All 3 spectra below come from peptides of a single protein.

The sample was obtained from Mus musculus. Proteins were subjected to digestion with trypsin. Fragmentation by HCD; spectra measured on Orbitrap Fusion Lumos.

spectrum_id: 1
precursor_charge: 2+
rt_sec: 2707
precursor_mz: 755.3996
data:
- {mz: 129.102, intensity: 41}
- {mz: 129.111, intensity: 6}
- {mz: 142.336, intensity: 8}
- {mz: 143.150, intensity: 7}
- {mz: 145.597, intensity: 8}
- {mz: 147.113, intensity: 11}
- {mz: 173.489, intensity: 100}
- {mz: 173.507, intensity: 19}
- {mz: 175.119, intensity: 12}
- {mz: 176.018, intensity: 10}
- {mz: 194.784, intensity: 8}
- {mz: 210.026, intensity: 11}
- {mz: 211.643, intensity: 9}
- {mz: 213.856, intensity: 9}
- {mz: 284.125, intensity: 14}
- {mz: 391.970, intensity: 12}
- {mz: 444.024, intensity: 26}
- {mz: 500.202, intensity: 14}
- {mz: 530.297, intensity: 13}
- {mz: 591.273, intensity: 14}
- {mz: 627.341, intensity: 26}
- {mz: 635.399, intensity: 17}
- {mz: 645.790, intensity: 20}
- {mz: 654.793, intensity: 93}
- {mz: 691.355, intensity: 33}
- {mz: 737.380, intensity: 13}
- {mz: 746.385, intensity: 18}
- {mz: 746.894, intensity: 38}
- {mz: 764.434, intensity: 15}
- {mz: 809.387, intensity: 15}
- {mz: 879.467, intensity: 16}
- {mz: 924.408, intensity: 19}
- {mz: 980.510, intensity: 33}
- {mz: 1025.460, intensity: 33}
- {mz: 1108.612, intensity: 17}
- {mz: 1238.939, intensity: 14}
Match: KGSEKTDEYLLAR - 99%
Matched peaks:
prec-NH3^2+ 746.894
y8 980.510
y12^2+ 691.355
prec-H2O^2+ 746.385
y5 635.399
y9 1108.612
y7 879.467
y6 764.434
b5 530.297
y1 175.119
Likely also present: DSPGETDAFGNSEGK, charge 2, m/z 755.82; its peaks: y1 147.113, y6 591.273, y8 809.387, y9 924.408, y10 1025.460

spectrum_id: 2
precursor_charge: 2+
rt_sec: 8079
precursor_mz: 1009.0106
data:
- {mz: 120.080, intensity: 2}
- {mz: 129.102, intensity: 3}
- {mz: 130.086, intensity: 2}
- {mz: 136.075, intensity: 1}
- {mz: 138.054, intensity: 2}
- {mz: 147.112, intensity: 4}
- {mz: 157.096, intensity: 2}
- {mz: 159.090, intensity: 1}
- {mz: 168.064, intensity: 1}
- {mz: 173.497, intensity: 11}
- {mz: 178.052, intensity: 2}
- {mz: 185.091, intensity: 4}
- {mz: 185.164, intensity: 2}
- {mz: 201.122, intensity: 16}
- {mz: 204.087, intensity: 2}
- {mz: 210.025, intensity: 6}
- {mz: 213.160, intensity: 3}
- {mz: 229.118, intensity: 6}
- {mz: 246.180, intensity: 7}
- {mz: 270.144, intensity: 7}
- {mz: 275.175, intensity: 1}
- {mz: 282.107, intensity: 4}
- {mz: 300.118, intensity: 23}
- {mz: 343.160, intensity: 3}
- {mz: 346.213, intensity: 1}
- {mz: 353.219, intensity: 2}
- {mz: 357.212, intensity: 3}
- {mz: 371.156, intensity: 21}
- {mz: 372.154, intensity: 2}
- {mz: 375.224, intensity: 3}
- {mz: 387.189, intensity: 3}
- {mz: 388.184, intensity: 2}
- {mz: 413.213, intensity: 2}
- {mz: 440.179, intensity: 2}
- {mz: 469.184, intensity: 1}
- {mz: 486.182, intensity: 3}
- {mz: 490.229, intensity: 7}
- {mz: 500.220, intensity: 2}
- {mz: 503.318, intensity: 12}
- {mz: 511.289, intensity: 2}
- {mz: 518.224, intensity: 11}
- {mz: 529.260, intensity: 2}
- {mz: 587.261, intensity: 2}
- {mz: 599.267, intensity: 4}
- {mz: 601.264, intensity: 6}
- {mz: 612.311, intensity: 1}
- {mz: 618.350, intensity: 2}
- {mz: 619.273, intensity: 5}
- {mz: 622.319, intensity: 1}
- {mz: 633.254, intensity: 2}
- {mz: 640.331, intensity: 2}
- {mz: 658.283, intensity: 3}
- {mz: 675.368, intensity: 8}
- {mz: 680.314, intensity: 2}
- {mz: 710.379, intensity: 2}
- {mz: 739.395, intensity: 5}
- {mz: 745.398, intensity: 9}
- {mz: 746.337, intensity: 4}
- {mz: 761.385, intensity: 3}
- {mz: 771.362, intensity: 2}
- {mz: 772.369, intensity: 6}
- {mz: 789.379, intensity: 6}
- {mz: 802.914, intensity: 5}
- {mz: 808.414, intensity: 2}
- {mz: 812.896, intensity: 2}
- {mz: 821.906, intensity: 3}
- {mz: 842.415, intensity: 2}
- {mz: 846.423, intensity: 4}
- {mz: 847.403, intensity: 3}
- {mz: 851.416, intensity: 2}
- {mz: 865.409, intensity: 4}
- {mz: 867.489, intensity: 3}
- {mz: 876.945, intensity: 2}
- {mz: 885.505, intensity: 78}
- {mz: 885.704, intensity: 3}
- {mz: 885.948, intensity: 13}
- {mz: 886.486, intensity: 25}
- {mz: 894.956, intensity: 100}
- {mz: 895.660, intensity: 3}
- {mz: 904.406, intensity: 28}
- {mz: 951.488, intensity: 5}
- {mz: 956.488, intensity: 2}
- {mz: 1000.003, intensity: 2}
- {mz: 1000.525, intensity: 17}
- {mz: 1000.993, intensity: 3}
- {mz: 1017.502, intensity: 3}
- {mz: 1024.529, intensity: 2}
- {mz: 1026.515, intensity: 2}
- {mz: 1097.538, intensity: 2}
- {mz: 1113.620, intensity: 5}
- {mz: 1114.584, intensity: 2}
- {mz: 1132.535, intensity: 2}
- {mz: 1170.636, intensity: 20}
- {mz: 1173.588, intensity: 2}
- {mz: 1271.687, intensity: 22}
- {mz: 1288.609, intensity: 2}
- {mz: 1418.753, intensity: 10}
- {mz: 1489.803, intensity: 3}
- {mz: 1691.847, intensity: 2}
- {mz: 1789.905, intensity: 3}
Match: DIPSDAFTGLDPLGDKEVK - 99%
Matched peaks:
y17^2+ 894.956
y8 885.505
b9 904.406
int. PSD 300.118
y12 1271.687
int. PSDA 371.156
y11 1170.636
y9 1000.525
a2 201.122
y17-H2O^2+ 885.948
y4 503.318
int. PSDAF 518.224
y13 1418.753
y14^2+ 745.398
y6 675.368
y2 246.180
b2 229.118
y15^2+ 802.914
y18^2+ 951.488
int. PSDAFT 619.273
y10 1113.620
b7 746.337
b6 599.267
y1 147.112
int. PSD-H2O 282.107
int. PS 185.091
y16^2+ 846.423
y3 375.224
b16^2+ 821.906
y14 1489.803
y1-H2O 129.102
y3-H2O 357.212
b10 1017.502
y8-H2O 867.489
int. TGLD 387.189
y5 618.350
y1-NH3 130.086
int. PLGDK 511.289
y16 1691.847
prec-H2O^2+ 1000.003
b16-H2O^2+ 812.896
b11 1132.535
int. PLGDKE 640.331
immonium F 120.080
int. PS-CO 157.096

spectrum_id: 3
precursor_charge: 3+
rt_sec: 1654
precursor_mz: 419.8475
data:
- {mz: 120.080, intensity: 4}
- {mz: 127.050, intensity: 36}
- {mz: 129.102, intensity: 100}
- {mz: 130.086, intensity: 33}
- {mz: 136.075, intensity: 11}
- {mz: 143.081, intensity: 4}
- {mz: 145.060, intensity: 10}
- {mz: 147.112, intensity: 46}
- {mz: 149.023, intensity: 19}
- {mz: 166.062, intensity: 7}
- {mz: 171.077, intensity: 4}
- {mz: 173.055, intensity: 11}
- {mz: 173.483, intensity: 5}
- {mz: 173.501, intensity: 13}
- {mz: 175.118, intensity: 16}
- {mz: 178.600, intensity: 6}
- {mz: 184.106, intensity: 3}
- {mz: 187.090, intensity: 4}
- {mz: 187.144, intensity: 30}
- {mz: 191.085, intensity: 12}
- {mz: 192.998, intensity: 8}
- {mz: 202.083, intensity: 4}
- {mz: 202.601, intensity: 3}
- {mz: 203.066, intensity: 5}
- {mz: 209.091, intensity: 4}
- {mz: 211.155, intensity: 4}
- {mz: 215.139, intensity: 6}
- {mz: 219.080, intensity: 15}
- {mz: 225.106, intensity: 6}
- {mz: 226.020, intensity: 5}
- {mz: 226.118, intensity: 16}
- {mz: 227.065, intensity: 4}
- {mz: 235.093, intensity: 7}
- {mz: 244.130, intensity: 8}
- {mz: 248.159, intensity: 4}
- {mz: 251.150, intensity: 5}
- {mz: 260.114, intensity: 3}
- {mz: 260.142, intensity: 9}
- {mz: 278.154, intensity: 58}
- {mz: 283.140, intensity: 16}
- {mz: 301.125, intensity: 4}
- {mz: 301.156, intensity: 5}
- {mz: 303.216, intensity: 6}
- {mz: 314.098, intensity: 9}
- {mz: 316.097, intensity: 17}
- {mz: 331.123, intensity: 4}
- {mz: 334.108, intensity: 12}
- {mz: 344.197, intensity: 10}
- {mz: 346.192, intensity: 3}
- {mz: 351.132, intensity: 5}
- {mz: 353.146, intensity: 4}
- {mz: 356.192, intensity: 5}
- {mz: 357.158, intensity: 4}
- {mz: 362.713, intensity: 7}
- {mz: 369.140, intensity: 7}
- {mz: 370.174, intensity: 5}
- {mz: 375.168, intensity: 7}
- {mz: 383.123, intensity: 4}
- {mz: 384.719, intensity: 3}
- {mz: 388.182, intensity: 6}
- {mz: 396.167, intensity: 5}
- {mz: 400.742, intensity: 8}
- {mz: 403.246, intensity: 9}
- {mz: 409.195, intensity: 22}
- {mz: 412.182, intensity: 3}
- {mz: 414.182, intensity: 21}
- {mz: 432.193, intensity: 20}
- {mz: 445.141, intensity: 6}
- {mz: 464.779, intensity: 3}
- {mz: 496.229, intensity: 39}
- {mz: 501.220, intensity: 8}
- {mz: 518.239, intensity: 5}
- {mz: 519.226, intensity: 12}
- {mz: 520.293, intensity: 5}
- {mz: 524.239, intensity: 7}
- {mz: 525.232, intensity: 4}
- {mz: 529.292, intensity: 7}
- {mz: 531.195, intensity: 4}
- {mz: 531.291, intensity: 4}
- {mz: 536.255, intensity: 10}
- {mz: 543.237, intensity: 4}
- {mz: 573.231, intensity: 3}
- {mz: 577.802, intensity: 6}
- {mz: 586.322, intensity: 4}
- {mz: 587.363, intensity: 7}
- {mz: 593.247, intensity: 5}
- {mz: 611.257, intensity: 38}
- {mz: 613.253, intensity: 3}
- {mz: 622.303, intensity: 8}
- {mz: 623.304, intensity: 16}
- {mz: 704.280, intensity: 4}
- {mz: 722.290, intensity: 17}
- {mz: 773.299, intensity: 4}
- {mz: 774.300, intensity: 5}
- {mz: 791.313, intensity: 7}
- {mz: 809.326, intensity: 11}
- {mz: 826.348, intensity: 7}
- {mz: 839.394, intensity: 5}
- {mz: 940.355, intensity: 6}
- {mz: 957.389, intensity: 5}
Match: GDKMSQDSMMK - 99%
Matched peaks:
y1-H2O 129.102
y2 278.154
y1 147.112
y4 496.229
y5 611.257
y1-NH3 130.086
y3 409.195
b4-H2O 414.182
b4 432.193
y6-NH3 722.290
int. DSM-H2O 316.097
b3-H2O 283.140
b5 519.226
int. DSM 334.108
b2 173.055
y7-NH3 809.326
a2 145.060
y2-H2O 260.142
b5-H2O 501.220
y7 826.348
int. DKM 375.168
y8-NH3 940.355
b3 301.156
y5-H2O 593.247
y8 957.389
y9^2+ 543.237
int. SQD 331.123
b5^2+ 260.114

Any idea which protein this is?
Disabled homolog 2 (Dab2, P98078).

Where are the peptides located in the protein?
KGSEKTDEYLLAR (30-42), GDKMSQDSMMK (65-75), DIPSDAFTGLDPLGDKEVK (629-647).

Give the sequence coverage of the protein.
43 of the 766 residues, or 6%.